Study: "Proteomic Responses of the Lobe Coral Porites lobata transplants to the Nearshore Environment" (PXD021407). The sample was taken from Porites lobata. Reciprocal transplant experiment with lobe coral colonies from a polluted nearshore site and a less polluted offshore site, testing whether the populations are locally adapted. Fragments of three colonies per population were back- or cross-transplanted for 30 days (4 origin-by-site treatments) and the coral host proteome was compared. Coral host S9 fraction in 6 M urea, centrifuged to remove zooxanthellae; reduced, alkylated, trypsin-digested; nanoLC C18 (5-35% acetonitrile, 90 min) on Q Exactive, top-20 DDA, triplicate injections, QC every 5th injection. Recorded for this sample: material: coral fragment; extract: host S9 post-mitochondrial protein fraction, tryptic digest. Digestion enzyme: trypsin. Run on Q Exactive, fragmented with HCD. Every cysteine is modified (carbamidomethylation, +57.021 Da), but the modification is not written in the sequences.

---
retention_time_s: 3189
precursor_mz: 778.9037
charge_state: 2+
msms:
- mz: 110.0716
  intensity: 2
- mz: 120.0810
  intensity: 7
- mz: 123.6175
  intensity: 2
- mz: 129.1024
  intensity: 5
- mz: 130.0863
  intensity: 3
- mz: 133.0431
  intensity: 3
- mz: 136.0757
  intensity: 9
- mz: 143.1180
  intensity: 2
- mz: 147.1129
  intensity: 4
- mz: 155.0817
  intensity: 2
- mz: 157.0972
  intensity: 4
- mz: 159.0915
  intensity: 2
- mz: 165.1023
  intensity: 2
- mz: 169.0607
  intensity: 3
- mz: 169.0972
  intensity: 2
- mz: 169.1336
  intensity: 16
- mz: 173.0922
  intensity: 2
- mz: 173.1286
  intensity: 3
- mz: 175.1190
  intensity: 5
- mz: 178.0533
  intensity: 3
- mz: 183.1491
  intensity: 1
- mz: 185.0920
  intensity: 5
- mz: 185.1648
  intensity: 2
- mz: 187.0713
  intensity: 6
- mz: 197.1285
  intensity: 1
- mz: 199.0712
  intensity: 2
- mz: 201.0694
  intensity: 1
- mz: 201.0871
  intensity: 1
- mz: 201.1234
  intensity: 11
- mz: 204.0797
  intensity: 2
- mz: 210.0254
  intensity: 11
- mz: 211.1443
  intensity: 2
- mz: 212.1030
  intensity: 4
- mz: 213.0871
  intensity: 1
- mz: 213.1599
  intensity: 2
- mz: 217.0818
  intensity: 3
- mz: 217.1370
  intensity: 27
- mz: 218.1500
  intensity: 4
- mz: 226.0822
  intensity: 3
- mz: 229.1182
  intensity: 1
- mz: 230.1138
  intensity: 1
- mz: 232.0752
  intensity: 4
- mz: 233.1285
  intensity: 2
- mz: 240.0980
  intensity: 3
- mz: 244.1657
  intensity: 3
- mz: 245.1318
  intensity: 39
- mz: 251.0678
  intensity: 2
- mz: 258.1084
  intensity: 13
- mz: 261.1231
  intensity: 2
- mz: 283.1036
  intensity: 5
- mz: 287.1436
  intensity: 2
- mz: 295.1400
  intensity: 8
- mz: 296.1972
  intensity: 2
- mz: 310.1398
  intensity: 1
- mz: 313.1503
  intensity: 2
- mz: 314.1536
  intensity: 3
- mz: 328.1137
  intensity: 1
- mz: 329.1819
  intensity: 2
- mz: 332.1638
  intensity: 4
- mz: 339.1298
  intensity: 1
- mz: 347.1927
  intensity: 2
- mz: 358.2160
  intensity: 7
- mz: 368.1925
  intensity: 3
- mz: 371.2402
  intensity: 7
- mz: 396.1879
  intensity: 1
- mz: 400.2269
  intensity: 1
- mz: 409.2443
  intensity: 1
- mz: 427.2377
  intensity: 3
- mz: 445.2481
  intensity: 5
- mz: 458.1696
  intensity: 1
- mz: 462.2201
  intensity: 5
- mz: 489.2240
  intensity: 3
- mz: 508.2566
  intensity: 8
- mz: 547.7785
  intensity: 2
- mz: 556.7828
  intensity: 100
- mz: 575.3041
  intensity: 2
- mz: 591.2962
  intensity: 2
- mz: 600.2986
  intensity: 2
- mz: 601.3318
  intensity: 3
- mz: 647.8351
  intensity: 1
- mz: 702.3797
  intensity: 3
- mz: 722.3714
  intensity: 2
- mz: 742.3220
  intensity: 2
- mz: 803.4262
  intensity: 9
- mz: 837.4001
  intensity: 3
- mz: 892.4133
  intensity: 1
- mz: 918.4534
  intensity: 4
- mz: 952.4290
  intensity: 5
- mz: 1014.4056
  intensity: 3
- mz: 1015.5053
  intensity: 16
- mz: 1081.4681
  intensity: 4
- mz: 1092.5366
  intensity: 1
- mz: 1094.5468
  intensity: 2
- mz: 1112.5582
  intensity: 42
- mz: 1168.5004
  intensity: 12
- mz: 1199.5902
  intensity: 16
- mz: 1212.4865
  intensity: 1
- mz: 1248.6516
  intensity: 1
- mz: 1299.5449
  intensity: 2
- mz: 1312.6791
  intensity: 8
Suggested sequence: LMLSPPDTTTEPVR (0.99)
Theoretical neutral mass: 1555.7916 Da; Precursor mass error: +0.8 ppm; Backbone bonds with an ion: 10 of 13; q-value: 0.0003; Protein's organism: Porites lobata; Observed mass: 1555.793 Da; Order taken from the database: L1-M2, T10-E11, P12-V13
Peak annotations: internal SP-CO = 157.0972; internal PV-CO = 169.1336; internal LS-CO = 173.1286; y1 = 175.1190; internal SP = 185.0920; internal PV = 197.1285; internal DT-H2O = 199.0712; internal LS = 201.1234; internal PD = 213.0871; internal DT = 217.0818; a2 = 217.1370; b2 = 245.1318; internal PPD = 310.1398; internal MLS-H2O = 314.1536; internal MLS = 332.1638; b3 = 358.2160; y3 = 371.2402; b4-H2O = 427.2377; b4 = 445.2481; y9(2+) = 508.2566; y10-H2O(2+) = 547.7785; y10(2+) = 556.7828; y11-H2O(2+) = 591.2962; y11(2+) = 600.2986; y5 = 601.3318; y12-H2O(2+) = 647.8351; y6 = 702.3797; y7 = 803.4262; y8 = 918.4534; y9 = 1015.5053; y10-H2O = 1094.5468; y10 = 1112.5582; y11 = 1199.5902; y12 = 1312.6791